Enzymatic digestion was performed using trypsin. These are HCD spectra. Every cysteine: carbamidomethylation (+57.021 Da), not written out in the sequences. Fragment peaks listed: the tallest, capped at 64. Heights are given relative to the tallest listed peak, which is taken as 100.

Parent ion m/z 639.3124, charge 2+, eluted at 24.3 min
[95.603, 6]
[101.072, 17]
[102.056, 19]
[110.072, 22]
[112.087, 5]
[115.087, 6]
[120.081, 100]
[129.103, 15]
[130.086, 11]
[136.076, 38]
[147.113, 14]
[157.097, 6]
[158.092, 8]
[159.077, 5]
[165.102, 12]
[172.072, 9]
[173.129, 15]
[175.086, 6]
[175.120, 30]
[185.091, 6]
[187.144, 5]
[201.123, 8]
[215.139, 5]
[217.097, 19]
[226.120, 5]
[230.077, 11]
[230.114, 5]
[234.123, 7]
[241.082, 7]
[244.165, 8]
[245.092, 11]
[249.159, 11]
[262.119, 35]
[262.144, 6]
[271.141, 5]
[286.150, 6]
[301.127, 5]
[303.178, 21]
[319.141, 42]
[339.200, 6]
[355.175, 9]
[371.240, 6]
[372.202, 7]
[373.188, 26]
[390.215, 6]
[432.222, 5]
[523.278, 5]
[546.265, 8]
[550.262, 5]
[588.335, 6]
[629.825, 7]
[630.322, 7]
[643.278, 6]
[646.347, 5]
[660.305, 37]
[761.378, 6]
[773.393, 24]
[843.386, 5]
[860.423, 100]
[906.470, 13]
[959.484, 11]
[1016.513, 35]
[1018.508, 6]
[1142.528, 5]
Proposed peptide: FNGVSINNEQR (90%)
Calculated monoisotopic mass: 1276.6160 Da
Matched intensity: 64%
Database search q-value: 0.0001
Order not fixed by the main ion series: F1-N2
Peak labels: 860.423 (y7) | 120.081 (Imm-F) | 319.141 (b3) | 660.305 (y5) | 1016.513 (y9) | 262.119 (b2) | 175.120 (y1) | 773.393 (y6) | 303.178 (y2) | 102.056 (Imm-E) | 101.072 (Imm-Q) | 173.129 (SI-CO internal) | 129.103 (GV-CO internal) | 245.092 (b2-NH3) | 959.484 (y8) | 172.072 (NG internal) | 201.123 (SI internal) | 546.265 (y4) | 158.092 (y1-NH3) | 234.123 (a2) | 157.097 (GV internal) | 286.150 (y2-NH3) | 643.278 (y5-NH3) | 112.087 (Imm-R-NH3) | 301.127 (b3-H2O) | 432.222 (y3) | 271.141 (NGV internal)